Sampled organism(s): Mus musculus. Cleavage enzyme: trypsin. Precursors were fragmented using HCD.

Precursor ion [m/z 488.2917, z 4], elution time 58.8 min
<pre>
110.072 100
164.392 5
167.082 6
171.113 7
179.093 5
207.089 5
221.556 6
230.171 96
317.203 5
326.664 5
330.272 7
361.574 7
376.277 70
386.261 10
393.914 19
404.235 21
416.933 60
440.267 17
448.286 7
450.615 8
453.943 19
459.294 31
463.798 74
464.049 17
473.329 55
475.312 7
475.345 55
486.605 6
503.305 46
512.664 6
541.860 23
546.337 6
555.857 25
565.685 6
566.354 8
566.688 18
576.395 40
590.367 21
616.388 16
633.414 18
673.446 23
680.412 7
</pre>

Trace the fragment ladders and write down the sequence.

The precursor has m/z 488.2917 and charge 4+, which gives a neutral mass of 1949.138 Da.

The y series is read from the C-terminus and starts from water plus a proton (19.018):
y1 376.277: +357.259 = K(+229.16)
y2 475.345: +99.068 = V
y3 576.395: +101.050 = T
y4 673.446: +97.051 = P
From the last y ion up to MH+: 1276.70 = a stretch that the mass alone does not identify

b series, read from the N-terminus, starting from a proton (1.007):
b1 317.203: +316.196 = S with the terminal +229.16
b2 404.235: +87.032 = S
b3 503.305: +99.070 = V
b4 616.388: +113.083 = L/I

Between the cleavages of b 616.388 and y 673.446, by the precursor mass: 661.32 = a stretch that the mass alone does not identify

Putting the steps together: [TMT6plex]-SSVL[661.32 Da]PTVK[TMT6plex]. This is not a full sequence. I and L are not distinguished.

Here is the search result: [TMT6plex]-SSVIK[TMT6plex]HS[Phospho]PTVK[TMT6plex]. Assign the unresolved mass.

K[TMT6plex]HS[Phospho] weighs 661.315, for the gap of 661.32.
Whole peptide: calculated 1949.132 Da, measured 1949.138.

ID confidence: high
Marked peaks: immonium H at 110.072; whole tag at 230.171; b1 at 317.203; y1 at 376.277; b2 at 404.235; y6-H3PO4++ at 440.267; precursor-H3PO4++++ at 463.798; precursor-H3PO4++++ isotope at 464.049; a3 at 475.312; y2 at 475.345; b3 at 503.305; b6++ at 555.857; y3 at 576.395; b7-H3PO4++ at 590.367; b4 at 616.388; y4 at 673.446